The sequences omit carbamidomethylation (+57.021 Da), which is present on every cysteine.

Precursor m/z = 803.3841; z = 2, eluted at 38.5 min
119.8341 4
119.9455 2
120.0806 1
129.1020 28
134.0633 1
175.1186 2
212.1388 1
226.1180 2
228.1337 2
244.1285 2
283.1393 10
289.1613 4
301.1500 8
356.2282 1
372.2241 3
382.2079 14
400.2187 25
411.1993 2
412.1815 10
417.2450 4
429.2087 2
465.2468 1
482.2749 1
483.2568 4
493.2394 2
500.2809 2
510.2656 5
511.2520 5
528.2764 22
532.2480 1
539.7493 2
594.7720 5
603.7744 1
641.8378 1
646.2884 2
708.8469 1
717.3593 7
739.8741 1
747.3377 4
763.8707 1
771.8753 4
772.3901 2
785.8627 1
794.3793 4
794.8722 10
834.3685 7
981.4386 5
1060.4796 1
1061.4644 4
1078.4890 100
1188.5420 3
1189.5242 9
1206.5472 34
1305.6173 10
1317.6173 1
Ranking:
- GDKVQPFSTNNENR - high, 99%
Precursor mass error: -0.4 ppm
Share of listed intensity explained: 81%
Measured neutral mass: 1604.754 Da
Explained peaks: y9 = 1078.4890, y10 = 1206.5472, b4 = 400.2187, b5 = 528.2764, b4-H2O = 382.2079, y11 = 1305.6173, b3-H2O = 283.1393, prec-NH3++ = 794.8722, y10-NH3 = 1189.5242, b3 = 301.1500, y7 = 834.3685, y12++ = 717.3593, b5-NH3 = 511.2520, b5-H2O = 510.2656, y8 = 981.4386, y10-H2O++ = 594.7720, y9-NH3 = 1061.4644, y2 = 289.1613, prec-H2O++ = 794.3793, y6 = 747.3377, a4 = 372.2241, a5 = 500.2809, y5 = 646.2884, y9++ = 539.7493, y1 = 175.1186, int. VQ = 228.1337, b7 = 772.3901, int. QP = 226.1180, int. DK = 244.1285, y9-H2O = 1060.4796, y12-NH3++ = 708.8469, y4 = 532.2480, int. KVQ = 356.2282, F immonium = 120.0806, y10++ = 603.7744

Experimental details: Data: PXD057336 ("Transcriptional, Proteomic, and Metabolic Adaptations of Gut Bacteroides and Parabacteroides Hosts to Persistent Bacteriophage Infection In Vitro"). Protein digestion was performed with trypsin. Fragment spectra were generated by HCD and measured on Orbitrap Exploris 480.